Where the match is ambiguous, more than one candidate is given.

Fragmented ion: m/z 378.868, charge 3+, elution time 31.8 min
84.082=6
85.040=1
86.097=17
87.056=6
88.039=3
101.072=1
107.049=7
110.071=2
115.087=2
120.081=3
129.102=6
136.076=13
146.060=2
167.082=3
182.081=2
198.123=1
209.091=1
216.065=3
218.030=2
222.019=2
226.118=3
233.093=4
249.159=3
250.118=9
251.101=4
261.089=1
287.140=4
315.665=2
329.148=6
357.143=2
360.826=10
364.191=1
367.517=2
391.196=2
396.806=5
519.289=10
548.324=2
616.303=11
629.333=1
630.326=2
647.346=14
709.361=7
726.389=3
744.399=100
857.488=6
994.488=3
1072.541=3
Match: NYLPQSREK
Assignment confidence: 99%
Formula: C49H79N15O16
Monoisotopic mass: 1133.5829 Da
Share of listed intensity explained: 72%
Bonds covered: 4 of 8
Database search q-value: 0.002
Observed mass: 1133.582 Da
Residues whose order the peaks leave open: N1-Y2, S6-K9
Identified fragments: {"imm(K-NH3)": 84.082, "imm(L/I)": 86.097, "a1": 87.056, "imm(Q)": 101.072, "y1-H2O": 129.102, "imm(Y)": 136.076, "int. PQ-CO": 198.123, "int. PQ": 226.118, "a2": 250.118, "b2-NH3": 261.089, "y5-NH3 2+": 315.665, "y6-NH3 2+": 364.191, "b3": 391.196, "y4": 519.289, "b5": 616.303, "y5-H2O": 629.333, "y5-NH3": 630.326, "y5": 647.346, "y6-H2O": 726.389, "y6": 744.399, "y7": 857.488}

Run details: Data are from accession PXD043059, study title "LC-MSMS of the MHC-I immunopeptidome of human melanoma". Organism of origin: Homo sapiens. Conditions of this sample: extract: MHC class I immunoprecipitated peptides. Peptides analyzed as is, no protease digest. The experiment used orbitrap as its mass spectrometer.